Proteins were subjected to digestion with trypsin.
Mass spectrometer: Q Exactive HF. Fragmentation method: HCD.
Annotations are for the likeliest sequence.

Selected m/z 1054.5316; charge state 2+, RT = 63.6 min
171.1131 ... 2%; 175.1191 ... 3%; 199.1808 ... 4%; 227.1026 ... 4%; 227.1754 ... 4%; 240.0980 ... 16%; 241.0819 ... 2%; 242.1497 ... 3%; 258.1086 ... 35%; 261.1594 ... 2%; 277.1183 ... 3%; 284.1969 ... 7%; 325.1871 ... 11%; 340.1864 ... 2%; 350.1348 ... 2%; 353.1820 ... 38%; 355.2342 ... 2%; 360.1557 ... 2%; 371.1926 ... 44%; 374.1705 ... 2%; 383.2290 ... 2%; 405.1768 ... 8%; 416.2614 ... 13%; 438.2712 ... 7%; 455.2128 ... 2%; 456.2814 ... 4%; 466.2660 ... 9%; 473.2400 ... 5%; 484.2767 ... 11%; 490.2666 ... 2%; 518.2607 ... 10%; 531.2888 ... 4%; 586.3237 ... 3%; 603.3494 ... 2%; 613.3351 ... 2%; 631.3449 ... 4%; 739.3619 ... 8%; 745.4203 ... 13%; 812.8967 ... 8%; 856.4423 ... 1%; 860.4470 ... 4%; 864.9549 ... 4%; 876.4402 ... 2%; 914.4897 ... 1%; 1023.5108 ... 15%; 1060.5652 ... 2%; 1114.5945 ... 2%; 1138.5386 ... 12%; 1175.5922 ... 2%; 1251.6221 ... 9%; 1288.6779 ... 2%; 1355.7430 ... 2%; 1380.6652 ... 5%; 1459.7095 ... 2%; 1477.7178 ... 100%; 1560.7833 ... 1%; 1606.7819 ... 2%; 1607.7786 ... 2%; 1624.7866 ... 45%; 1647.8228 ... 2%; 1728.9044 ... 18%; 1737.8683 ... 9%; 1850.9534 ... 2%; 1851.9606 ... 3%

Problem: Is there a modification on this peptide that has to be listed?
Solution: No modification to report.

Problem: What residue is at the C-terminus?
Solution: Arginine [R].

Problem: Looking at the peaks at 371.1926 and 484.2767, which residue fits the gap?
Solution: Observed 113.0841, residue mass 113.0841, matched to leucine or isoleucine (L/I).

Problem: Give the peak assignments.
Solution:
  175.12 y1
  416.26 y3
  531.29 y4
  745.42 y6
  860.45 y7
  1023.51 y8
  1138.54 y9
  1251.62 y10
  1380.67 y11
  1477.72 y12
  739.36 y12++
  1624.79 y13
  812.90 y13++
  1737.87 y14
  1850.95 y15
  258.11 b2
  371.19 b3
  484.28 b4
  631.34 b5
  1459.71 y12-H2O
  1606.78 y13-H2O
  240.10 b2-H2O
  241.08 b2-NH3
  353.18 b3-H2O
  466.27 b4-H2O
  613.34 b5-H2O
  456.28 a4
  603.35 a5
  199.18 int(LI-CO)
  227.10 int(PE)
  227.18 int(LI)
  242.15 int(QL)
  261.16 int(IF)
  340.19 int(PEI)
  355.23 int(QLI)
  374.17 int(FPE)
  455.21 int(PEID)
  1607.78 y13-H2O M+1
  1851.96 y15 M+1

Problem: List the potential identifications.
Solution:
- EQLIFPEIDYDTIDQIR: 99%

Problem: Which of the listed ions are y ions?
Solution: y1, y3, y4, y6, y7, y8, y9, y10, y11, y12, y13, y14 and y15.

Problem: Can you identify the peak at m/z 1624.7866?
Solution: The peak at m/z 1624.7866 is y13: the last 13 residues (FPEIDYDTIDQIR), charge 1+.